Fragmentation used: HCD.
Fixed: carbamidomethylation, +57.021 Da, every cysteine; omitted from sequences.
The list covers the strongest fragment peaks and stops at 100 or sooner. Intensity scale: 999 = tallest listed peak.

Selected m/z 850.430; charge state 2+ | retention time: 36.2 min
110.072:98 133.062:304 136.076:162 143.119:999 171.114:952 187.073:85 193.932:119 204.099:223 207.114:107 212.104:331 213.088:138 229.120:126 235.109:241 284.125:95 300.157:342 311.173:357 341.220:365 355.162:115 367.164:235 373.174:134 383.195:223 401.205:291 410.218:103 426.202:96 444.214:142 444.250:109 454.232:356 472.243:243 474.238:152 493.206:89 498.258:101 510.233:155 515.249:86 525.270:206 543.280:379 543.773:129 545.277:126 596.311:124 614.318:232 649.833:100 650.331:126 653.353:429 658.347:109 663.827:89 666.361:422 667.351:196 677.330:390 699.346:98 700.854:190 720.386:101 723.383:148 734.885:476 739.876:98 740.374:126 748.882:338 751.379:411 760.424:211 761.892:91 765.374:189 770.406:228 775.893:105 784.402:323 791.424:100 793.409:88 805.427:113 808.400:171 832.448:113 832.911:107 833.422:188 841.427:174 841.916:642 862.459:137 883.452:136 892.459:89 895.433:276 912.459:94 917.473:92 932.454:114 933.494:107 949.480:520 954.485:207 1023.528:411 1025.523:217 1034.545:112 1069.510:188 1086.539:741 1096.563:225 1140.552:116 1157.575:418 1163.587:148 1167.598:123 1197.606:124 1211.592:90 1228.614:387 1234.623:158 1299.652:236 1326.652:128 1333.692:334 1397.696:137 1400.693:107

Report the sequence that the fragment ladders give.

At charge 2+, a precursor m/z of 850.430 gives a neutral mass of 1698.845 Da.

y series, read from the C-terminus, starting from water plus a proton (19.018):
y1 133.062: +114.044 = N
y2 204.099: +71.037 = A
y3 367.164: +163.065 = Y
y(n) 677.330: +310.166 = residues not identified by this step
y(n) 805.427: +128.097 = K
y(n) 892.459: +87.032 = S
y(n) 949.480: +57.021 = G
y(n) 1086.539: +137.059 = H
y(n) 1157.575: +71.036 = A
y(n) 1228.614: +71.039 = A
y(n) 1299.652: +71.038 = A
y(n) 1400.693: +101.041 = T
Last y ion to whole peptide (MH+): 299.16 = a gap (could be L/I + W, in either order)

b ions read from the N-terminal end; the starting point is a proton (1.007):
b2 171.114: +170.107 = a gap (could be A + V, or G + L/I, in either order)
b3 300.157: +129.043 = E
b4 401.205: +101.048 = T
b5 472.243: +71.038 = A
b6 543.280: +71.037 = A
b7 614.318: +71.038 = A
b8 751.379: +137.061 = H
b9 808.400: +57.021 = G
b10 895.433: +87.033 = S
b11 1023.528: +128.095 = K
b13 1234.623: +211.095 = a gap (could be N + P, in either order)
b14 1333.692: +99.069 = V
From the last b ion to the whole peptide (MH+, less water): 348.15 = residues not identified by this step

What the steps support is {170.107}ETAAAHGSK{211.095}VYAN; they leave the rest open.

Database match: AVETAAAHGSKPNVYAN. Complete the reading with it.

The gap of 170.107 is AV, calculated 170.106.
The gap of 211.095 is PN, calculated 211.096.
The whole peptide comes to 1698.833 Da, against 1698.845 measured.

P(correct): 99%
Matched peaks:
m/z 110.072: H immonium
m/z 133.062: y(1)
m/z 136.076: Y immonium
m/z 143.119: a(2)
m/z 171.114: b(2)
m/z 187.073: y(2)-NH3
m/z 204.099: y(2)
m/z 207.114: int YA-CO
m/z 212.104: int PN
m/z 229.120: int VE
m/z 235.109: int YA
m/z 300.157: b(3)
m/z 311.173: int PNV
m/z 367.164: y(3)
m/z 373.174: int ETAA
m/z 383.195: b(4)-H2O
m/z 401.205: b(4)
m/z 410.218: int HGSK
m/z 444.250: a(5)
m/z 454.232: b(5)-H2O
m/z 472.243: b(5)
m/z 474.238: int PNVY
m/z 525.270: b(6)-H2O
m/z 543.280: b(6)
m/z 543.773: y(10)^2
m/z 545.277: int PNVYA
m/z 596.311: b(7)-H2O
m/z 614.318: b(7)
m/z 650.331: y(13)^2
m/z 658.347: b(14)-H2O^2
m/z 667.351: b(14)^2
m/z 677.330: y(6)
m/z 700.854: y(14)^2
m/z 723.383: a(8)
m/z 739.876: b(15)-H2O^2
m/z 740.374: b(15)-NH3^2
m/z 748.882: b(15)^2
m/z 751.379: b(8)
m/z 765.374: y(15)^2
m/z 775.893: b(16)-NH3^2
m/z 784.402: b(16)^2
m/z 805.427: y(7)
m/z 808.400: b(9)
m/z 841.427: precursor-H2O^2
m/z 841.916: precursor-NH3^2
m/z 892.459: y(8)
m/z 895.433: b(10)
m/z 932.454: y(9)-NH3
m/z 949.480: y(9)
m/z 1023.528: b(11)
m/z 1069.510: y(10)-NH3
m/z 1086.539: y(10)
m/z 1140.552: y(11)-NH3
m/z 1157.575: y(11)
m/z 1211.592: y(12)-NH3
m/z 1228.614: y(12)
m/z 1234.623: b(13)
m/z 1299.652: y(13)
m/z 1333.692: b(14)
m/z 1400.693: y(14)